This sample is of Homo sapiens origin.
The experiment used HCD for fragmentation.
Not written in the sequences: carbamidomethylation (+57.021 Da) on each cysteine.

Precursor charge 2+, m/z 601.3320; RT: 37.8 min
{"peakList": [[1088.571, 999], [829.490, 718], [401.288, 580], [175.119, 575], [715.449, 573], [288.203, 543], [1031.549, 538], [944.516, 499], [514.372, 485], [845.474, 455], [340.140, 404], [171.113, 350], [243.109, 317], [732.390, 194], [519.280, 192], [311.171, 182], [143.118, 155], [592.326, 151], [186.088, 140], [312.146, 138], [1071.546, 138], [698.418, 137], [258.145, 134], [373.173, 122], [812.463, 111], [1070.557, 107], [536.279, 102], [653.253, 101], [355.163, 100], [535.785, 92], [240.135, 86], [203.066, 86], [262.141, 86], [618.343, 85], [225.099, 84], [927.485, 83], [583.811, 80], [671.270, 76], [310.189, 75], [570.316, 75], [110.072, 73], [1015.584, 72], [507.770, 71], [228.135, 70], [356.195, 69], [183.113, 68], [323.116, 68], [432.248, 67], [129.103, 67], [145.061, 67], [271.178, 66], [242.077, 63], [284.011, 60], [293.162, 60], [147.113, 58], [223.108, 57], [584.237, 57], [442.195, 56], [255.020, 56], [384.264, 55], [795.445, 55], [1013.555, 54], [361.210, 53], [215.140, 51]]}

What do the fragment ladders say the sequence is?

Precursor (2+) at m/z 601.3320: neutral mass 1200.649 Da.

y series, C-terminal residue first, counted from water plus a proton (19.018):
y1 175.119: +156.101 = R
y2 288.203: +113.084 = L/I
y3 401.288: +113.085 = L/I
y4 514.372: +113.084 = L/I
y6 715.449: +201.077 = a gap consistent with N + S
y7 829.490: +114.041 = N
y8 944.516: +115.026 = D
y9 1031.549: +87.033 = S
y10 1088.571: +57.022 = G
MH+ - last y ion: 113.09 = L/I

b ions read from the N-terminal end; the starting point is a proton (1.007):
b2 171.113: +170.106 = a gap consistent with A + V, or G + L/I
b3 258.145: +87.032 = S
b4 373.173: +115.028 = D

These steps get as far as LGSDN<gap 201.077>LLLR, leaving the gaps open. Any L could be I.

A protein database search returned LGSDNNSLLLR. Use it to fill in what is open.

NS weighs 201.075, for the gap of 201.077.
Whole peptide: calculated 1200.646 Da, measured 1200.649.

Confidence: 0.99
Annotated peaks:
a2 143.12
internal GS 145.06
b2 171.11
y1 175.12
internal SD 203.07
b3-H2O 240.14
b3 258.15
y2-NH3 271.18
y2 288.20
b4-H2O 355.16
b4 373.17
y3-NH3 384.26
y3 401.29
y9-NH3 2+ 507.77
y4 514.37
y10-H2O 2+ 535.79
y10-NH3 2+ 536.28
b6-NH3 584.24
parent-H2O 2+ 592.33
b7-NH3 671.27
y6-NH3 698.42
y6 715.45
y7-NH3 812.46
y7 829.49
y8-NH3 927.49
y8 944.52
y9 1031.55
y10-H2O 1070.56
y10-NH3 1071.55
y10 1088.57